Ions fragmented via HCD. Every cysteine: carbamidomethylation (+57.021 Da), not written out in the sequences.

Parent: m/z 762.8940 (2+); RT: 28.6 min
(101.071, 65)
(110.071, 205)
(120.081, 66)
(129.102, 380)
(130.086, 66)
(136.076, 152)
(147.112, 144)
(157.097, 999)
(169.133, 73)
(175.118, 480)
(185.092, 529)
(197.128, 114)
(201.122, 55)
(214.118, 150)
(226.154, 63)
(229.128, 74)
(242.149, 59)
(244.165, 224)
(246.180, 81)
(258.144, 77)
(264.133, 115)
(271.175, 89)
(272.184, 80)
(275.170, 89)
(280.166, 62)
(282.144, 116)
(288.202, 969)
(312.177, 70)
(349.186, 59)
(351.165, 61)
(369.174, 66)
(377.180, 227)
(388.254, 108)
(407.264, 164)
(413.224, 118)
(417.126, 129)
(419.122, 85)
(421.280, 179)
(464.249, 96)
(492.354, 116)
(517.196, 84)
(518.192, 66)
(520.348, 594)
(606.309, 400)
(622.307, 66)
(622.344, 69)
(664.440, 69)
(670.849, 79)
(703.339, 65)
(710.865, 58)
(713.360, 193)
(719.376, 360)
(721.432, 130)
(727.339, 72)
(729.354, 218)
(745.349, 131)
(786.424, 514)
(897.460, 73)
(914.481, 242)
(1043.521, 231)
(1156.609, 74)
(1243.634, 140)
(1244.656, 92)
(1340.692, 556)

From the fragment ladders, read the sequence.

The 2+ precursor at m/z 762.8940 corresponds to a neutral mass of 1523.773 Da.

Start at 19.018 (water plus a proton) and follow the y series from the C-terminus:
y1 175.118: +156.100 = R
y2 312.177: +137.059 = H
y3 413.224: +101.047 = T
y 786.424: +373.200 = a gap that this step does not resolve
y 914.481: +128.057 = Q
y 1043.521: +129.040 = E
y 1156.609: +113.088 = L/I
y 1243.634: +87.025 = S
y 1340.692: +97.058 = P
Final y -> MH+: 184.09 = possibly P + S

The b series goes from the N-terminus, and its starting value is a proton (1.007):
b2 185.092: +184.085 = possibly P + S
b3 282.144: +97.052 = P
b4 369.174: +87.030 = S

That gives [184.085]PSLEQ[373.200]THR; these steps do not settle the rest. L is written for L/I.

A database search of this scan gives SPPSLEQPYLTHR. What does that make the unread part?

SP weighs 184.085, for the gap of 184.085.
PYL weighs 373.200, for the gap of 373.200.
Whole peptide: calculated 1523.773 Da, measured 1523.773.

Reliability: confident, 99%
Identified fragments: 175.12 -> y1 | 312.18 -> y2 | 413.22 -> y3 | 786.42 -> y6 | 914.48 -> y7 | 1043.52 -> y8 | 1156.61 -> y9 | 1243.63 -> y10 | 1340.69 -> y11 | 670.85 -> y11 2+ | 719.38 -> y12 2+ | 185.09 -> b2 | 282.14 -> b3 | 369.17 -> b4 | 897.46 -> y7-NH3 | 710.87 -> y12-NH3 2+ | 264.13 -> b3-H2O | 351.17 -> b4-H2O | 464.25 -> b5-H2O | 157.10 -> a2 | 201.12 -> int. SL | 101.07 -> immonium Q | 110.07 -> immonium H | 136.08 -> immonium Y